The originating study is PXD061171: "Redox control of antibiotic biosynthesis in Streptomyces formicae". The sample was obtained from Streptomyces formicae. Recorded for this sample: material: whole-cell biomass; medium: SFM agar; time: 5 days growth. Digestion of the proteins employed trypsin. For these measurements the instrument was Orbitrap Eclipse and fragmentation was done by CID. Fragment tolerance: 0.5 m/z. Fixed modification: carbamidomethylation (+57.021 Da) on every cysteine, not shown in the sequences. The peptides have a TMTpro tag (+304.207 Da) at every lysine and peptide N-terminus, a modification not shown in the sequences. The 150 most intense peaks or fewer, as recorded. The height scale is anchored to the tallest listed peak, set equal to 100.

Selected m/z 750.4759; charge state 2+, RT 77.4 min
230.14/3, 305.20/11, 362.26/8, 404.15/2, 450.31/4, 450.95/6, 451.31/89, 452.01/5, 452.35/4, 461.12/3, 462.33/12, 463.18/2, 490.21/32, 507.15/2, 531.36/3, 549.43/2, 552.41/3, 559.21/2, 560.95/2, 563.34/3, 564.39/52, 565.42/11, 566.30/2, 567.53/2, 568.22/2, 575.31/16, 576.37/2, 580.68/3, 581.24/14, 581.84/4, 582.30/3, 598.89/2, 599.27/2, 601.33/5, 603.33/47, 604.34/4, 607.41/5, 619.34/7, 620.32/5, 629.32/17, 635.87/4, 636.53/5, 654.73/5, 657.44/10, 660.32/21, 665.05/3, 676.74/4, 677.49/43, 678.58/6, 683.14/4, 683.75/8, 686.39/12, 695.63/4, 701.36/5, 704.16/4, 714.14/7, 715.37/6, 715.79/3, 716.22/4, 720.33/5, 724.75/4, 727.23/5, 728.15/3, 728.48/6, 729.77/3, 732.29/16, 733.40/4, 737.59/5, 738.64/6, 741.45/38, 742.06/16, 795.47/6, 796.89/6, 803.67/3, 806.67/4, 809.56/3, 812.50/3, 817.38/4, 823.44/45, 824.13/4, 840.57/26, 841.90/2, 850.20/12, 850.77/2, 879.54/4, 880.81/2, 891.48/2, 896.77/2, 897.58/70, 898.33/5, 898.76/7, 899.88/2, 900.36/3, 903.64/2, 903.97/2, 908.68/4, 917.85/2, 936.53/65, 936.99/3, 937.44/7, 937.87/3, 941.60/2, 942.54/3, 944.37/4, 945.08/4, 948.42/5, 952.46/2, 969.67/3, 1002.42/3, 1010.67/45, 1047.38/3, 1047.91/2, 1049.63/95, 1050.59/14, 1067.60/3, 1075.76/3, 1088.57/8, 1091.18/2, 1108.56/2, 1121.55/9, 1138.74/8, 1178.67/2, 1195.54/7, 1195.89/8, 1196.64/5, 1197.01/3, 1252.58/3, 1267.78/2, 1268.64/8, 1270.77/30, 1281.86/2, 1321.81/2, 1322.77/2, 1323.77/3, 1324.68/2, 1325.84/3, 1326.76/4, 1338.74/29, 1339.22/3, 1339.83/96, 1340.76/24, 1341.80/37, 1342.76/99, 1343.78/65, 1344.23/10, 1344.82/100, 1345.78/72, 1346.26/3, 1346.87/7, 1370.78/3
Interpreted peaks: 451.31 is y1, 564.39 is y2, 677.49 is y3, 840.57 is y4, 897.58 is y5, 1010.67 is y6, 1138.74 is y7, 362.26 is b1, 490.21 is b2, 603.33 is b3, 660.32 is b4, 823.44 is b5, 936.53 is b6, 1049.63 is b7, 462.33 is a2, 575.31 is a3, 741.45 is p-H2O++, 565.42 is y2 M+1, 604.34 is b3 M+1, 678.58 is y3 M+1, 1050.59 is b7 M+1
Interpretation: GQIGYLLK
Estimated confidence: confident
Elemental formula: C58[13C]14H120N12[15N]4O17; Backbone bonds with an ion: 7 of 7; Organism: Streptomyces formicae